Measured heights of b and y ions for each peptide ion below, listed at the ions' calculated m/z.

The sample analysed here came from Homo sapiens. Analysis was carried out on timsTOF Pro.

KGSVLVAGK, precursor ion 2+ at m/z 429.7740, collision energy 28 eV
m/z 275.171 (100.00) (y3)
m/z 374.240 (89.65) (y4)
m/z 485.308 (48.27) (b5)
m/z 487.324 (77.59) (y5)
m/z 584.377 (51.71) (b6)
m/z 655.414 (91.36) (b7)
m/z 673.424 (93.12) (y7)
m/z 730.446 (49.15) (y8)

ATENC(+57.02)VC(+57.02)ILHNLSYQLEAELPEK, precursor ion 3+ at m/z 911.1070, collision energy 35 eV
m/z 373.208 (35.21) (y3)
m/z 408.211 (100.00) (y7²⁺)
m/z 486.292 (54.20) (y4)
m/z 576.208 (22.35) (b5)
m/z 610.314 (53.08) (y10²⁺)
m/z 615.335 (21.23) (y5)
m/z 656.792 (56.45) (b11²⁺)
m/z 686.372 (71.48) (y6)
m/z 710.372 (24.58) (y12²⁺)
m/z 756.850 (97.75) (b13²⁺)
m/z 815.415 (37.43) (y7)
m/z 835.307 (49.73) (b7)
m/z 835.923 (56.98) (y14²⁺)
m/z 892.465 (57.52) (y15²⁺)
m/z 902.411 (52.49) (b15²⁺)
m/z 928.499 (25.71) (y8)
m/z 958.953 (54.20) (b16²⁺)
m/z 1029.022 (11.73) (y17²⁺)
m/z 1056.557 (34.08) (y9)
m/z 1058.993 (48.61) (b18²⁺)
m/z 1123.514 (72.07) (b19²⁺)
m/z 1158.572 (55.32) (y19²⁺)
m/z 1180.057 (73.73) (b20²⁺)
m/z 1215.593 (54.20) (y20²⁺)
m/z 1219.620 (30.74) (y10)
m/z 1280.115 (5.03) (y21²⁺)
m/z 1306.652 (14.53) (y11)

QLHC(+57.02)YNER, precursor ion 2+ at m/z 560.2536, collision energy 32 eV
m/z 304.162 (94.19) (y2)
m/z 581.268 (100.00) (y4)
m/z 741.298 (82.52) (y5)
m/z 878.357 (82.52) (y6)
m/z 945.388 (70.85) (b7)
m/z 991.441 (36.89) (y7)

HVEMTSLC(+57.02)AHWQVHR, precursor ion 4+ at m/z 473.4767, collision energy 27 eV
m/z 237.135 (37.96) (b2)
m/z 312.178 (50.44) (y2)
m/z 366.177 (39.82) (b3)
m/z 411.246 (50.00) (y3)
m/z 431.725 (77.78) (y6²⁺)
m/z 467.244 (56.93) (y7²⁺)
m/z 497.218 (46.29) (b4)
m/z 539.305 (69.43) (y4)
m/z 547.259 (100.00) (y8²⁺)
m/z 598.265 (19.45) (b5)
m/z 603.801 (49.54) (y9²⁺)
m/z 647.317 (42.60) (y10²⁺)
m/z 685.297 (39.36) (b6)
m/z 725.384 (94.43) (y5)
m/z 862.443 (32.40) (y6)
m/z 933.480 (22.68) (y7)

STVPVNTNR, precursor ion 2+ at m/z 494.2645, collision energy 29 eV
m/z 390.210 (35.13) (y3)
m/z 504.252 (52.49) (y4)
m/z 603.321 (31.67) (y5)
m/z 700.374 (100.00) (y6)
m/z 799.442 (28.56) (y7)

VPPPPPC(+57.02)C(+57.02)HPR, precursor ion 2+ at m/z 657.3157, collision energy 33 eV
m/z 585.340 (29.79) (b6)
m/z 826.345 (92.53) (y6)
m/z 923.397 (87.26) (y7)
m/z 1020.450 (100.00) (y8)
m/z 1117.503 (76.61) (y9)

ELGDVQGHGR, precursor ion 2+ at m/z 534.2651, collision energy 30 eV
m/z 243.134 (100.00) (b2)
m/z 426.221 (97.56) (y4)
m/z 514.251 (54.93) (b5)
m/z 554.279 (77.88) (y5)
m/z 653.348 (50.83) (y6)
m/z 768.375 (55.76) (y7)
m/z 825.396 (53.27) (y8)

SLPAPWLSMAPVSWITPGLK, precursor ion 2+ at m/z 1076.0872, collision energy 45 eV
m/z 369.213 (78.71) (b4)
m/z 414.271 (100.00) (y4)
m/z 515.319 (81.98) (y5)
m/z 628.403 (72.12) (y6)
m/z 652.345 (95.07) (b6)
m/z 765.429 (47.53) (b7)
m/z 852.461 (54.93) (b8)
m/z 901.514 (40.99) (y8)
m/z 1097.635 (20.50) (y10)
m/z 1386.745 (36.89) (y13)

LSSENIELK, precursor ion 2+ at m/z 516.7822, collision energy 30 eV
m/z 260.197 (69.24) (y2)
m/z 288.155 (93.60) (b3)
m/z 389.239 (78.22) (y3)
m/z 616.366 (42.94) (y5)
m/z 745.409 (58.35) (y6)
m/z 773.368 (100.00) (b7)
m/z 832.441 (16.03) (y7)
m/z 886.452 (38.45) (b8)
m/z 919.473 (69.87) (y8)

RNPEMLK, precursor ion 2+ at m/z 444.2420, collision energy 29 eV
m/z 260.197 (41.04) (y2)
m/z 271.151 (13.93) (b2)
m/z 497.247 (100.00) (b4)
m/z 520.280 (2.24) (y4)
m/z 617.333 (17.66) (y5)
m/z 628.287 (66.89) (b5)
m/z 731.376 (17.66) (y6)
m/z 741.371 (43.53) (b6)